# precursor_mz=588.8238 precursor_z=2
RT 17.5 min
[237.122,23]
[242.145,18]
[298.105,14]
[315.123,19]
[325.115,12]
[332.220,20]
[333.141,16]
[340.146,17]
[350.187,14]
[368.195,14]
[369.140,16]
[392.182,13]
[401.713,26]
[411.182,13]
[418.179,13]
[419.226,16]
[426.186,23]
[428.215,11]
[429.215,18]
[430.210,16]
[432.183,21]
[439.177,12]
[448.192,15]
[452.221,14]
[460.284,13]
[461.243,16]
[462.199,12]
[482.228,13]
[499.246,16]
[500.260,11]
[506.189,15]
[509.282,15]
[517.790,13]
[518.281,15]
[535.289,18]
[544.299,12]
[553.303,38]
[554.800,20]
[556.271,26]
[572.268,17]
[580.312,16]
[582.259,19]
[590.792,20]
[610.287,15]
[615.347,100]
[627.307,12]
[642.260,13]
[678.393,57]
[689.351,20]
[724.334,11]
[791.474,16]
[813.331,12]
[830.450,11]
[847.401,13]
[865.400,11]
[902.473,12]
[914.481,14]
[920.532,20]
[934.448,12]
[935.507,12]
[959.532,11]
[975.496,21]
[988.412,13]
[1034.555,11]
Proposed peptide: AANELAFQGKK (99%)
Mods: none | Explained intensity: 22% | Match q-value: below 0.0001 | Source protein: NADH dehydrogenase subunit L (SAMN05444388_101715, A0A1M5H5Y3) | Residues: 589-599 | Species: Flavobacterium johnsoniae | Order taken from the database: A6-F7, Q8-K11
Peak identities: b4-NH3+ at 369.140 | int ANEL at 428.215 | y4+ at 460.284 | b5-NH3+ at 482.228 | b5+ at 499.246 | y9++ at 517.790 | y10-H2O++ at 544.299 | y10++ at 553.303 | prec-NH3++ at 580.312 | y6+ at 678.393 | y7+ at 791.474 | y8+ at 920.532 | y9+ at 1034.555

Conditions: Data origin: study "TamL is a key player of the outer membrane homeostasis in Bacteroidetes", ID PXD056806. Species of origin: Flavobacterium johnsoniae. The sample: medium: CYE medium. Digestion: trypsin. Acquisition was done on timsTOF Pro.